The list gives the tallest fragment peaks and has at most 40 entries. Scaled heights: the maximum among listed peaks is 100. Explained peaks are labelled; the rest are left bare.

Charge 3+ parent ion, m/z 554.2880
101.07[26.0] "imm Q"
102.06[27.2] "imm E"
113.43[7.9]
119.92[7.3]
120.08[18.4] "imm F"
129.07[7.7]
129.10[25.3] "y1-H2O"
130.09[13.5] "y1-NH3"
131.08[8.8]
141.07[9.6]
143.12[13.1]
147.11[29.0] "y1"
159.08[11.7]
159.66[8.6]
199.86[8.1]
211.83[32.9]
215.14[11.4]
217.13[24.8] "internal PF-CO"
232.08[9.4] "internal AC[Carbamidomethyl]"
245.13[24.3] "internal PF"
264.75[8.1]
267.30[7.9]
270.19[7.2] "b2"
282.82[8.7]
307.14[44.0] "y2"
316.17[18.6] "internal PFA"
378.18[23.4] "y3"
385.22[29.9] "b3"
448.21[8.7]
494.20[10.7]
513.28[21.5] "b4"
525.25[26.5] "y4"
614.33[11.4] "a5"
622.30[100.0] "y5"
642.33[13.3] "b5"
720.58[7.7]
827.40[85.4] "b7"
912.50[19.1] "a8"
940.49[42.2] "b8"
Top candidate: RLDQEQGLVPFAC[Carbamidomethyl]K
P(correct): 0.99
Modifications: carbamidomethylation on C13; Mass error: +1.1 ppm; Explained intensity: 78%; Bond coverage: 11 of 13; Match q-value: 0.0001; Order not fixed by the main ion series: R1-L2, Q6-G7

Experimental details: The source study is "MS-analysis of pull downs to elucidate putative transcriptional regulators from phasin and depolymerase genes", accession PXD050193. The sample analysed here came from Cupriavidus necator H16. Experimental condition: strain: Re2058/pCB113 (derived from H16); material: promoter pull-down eluate from crude protein extract; medium: mineral salts medium with canola oil and urea; treatment: promoter DNA pull-down. The protein sample was treated with trypsin for digestion. MS/MS acquired on Q Exactive HF. Fragments with a clear isotope pattern were recalculated as singly charged ions.